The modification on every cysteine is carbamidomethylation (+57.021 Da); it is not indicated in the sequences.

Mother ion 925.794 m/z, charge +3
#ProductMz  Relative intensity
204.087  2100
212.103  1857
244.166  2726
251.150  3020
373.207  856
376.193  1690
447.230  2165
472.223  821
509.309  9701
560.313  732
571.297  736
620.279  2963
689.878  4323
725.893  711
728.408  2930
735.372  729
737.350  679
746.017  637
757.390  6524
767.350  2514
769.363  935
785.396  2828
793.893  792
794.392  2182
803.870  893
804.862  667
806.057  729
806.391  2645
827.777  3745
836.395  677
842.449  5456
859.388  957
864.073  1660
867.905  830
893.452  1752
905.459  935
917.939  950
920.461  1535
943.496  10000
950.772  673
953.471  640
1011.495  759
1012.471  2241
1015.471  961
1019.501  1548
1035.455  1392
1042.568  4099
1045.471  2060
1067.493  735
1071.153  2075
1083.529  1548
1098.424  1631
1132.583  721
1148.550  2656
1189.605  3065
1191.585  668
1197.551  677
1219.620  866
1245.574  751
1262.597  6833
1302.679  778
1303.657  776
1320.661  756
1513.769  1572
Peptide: LHPTSCAPNGLNPNLM[Oxidation]VTGGPALAGSGR
Chance of being right: 0.99
PTMs: oxidation on M16
Elemental formula: C116H191N37O38S2
Calculated monoisotopic mass: 2774.3592 Da
Share of listed intensity explained: 48%
Bonds covered: 14 of 27
Source protein: Trinucleotide repeat-containing gene 18 protein (TNRC18, O15417)
Precursor neutral mass: 2774.360 Da
Stretches of unproven order: L1-H2, P3-A7, P8-G10, P13-N14, P21-A22, G25-R28
Annotation: 943.496 is y11+ | 1262.597 is b12+ | 757.390 is y16++ | 842.449 is y10+ | 1042.568 is y12+ | 1189.605 is y13+ | 251.150 is b2+ | 728.408 is y8+ | 1148.550 is b11+ | 767.350 is b7+ | 447.230 is y5+ | 212.103 is int(PN) | 376.193 is y4+ | 1513.769 is y16+ | 1035.455 is b10+ | 1015.471 is b20-H2O++ | 472.223 is int(PNLM[Oxidation]) | 793.893 is b15++ | 1302.679 is y14+ | 1245.574 is b12-NH3+ | 560.313 is y6+ | 737.350 is b14++ | 1191.585 is b24-H2O++

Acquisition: This one is from Homo sapiens. Sample conditions: strain: U2OS; treatment: hydroxyurea; time: 2 h; extract: His10-SUMO-2 conjugate purification (denaturing). Digestion enzyme: trypsin. Fragmented using HCD.